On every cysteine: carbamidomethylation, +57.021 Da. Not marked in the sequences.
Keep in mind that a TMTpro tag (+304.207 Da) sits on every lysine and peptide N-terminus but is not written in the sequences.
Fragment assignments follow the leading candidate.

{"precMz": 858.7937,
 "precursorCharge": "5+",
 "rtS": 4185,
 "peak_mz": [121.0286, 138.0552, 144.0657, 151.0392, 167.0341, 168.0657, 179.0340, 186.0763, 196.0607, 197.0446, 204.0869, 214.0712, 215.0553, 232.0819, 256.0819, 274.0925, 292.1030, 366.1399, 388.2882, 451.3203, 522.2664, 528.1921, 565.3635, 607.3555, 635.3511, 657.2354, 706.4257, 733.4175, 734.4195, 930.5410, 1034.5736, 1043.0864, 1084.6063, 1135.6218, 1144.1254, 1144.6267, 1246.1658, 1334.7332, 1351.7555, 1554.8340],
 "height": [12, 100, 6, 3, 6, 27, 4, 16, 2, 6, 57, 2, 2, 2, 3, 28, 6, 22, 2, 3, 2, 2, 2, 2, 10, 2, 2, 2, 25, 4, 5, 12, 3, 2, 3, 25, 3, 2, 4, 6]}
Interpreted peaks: 451.3203 y1 +K, 565.3635 y2 +N, 1351.7555 y9, 522.2664 b2 +CG, 635.3511 b3 +L, 734.4195 b4 +V, 930.5410 b6 +PV, 1334.7332 y9-NH3, 607.3555 a3, 706.4257 a4, 138.0552 HexNAc fragment oxonium, 144.0657 HexNAc fragment oxonium, 168.0657 HexNAc-2H2O oxonium, 186.0763 HexNAc-H2O oxonium, 204.0869 HexNAc oxonium, 274.0925 NeuAc-H2O oxonium, 292.1030 NeuAc oxonium, 366.1399 HexHexNAc oxonium, 528.1921 Hex2HexNAc oxonium, 657.2354 HexHexNAcNeuAc oxonium, 1043.0864 Y0 2+, 1144.6267 Y1 2+, 1246.1658 Y2 2+
Assignment: CGLVPVLAENYN(+2204.77)K (probable, 90%)
Mods: an N-glycan of composition HexNAc4Hex5NeuAc2 on N12 | Molecular formula: C165[13C]14H291N25[15N]4O87S | Calculated mass: 4288.9310 Da | Error: +0.3 ppm | Cleavages seen: 6 of 12 | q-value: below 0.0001 | Protein: Serotransferrin (TF, P02787) | Species: Homo sapiens | Precursor neutral mass: 4288.932 Da

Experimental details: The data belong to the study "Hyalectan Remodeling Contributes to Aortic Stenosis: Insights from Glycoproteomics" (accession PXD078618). Organism of origin: Homo sapiens. Recorded for this sample: material: aortic valve leaflet; extract: guanidine HCl extract, glycopeptide enriched (HILIC-Z); multiplexed groups: control valve, noncalcified and calcified regions of diseased valve, pooled reference. For digestion, trypsin was used. The mass spectrometer used was Orbitrap Ascend, with HCD as the fragmentation method.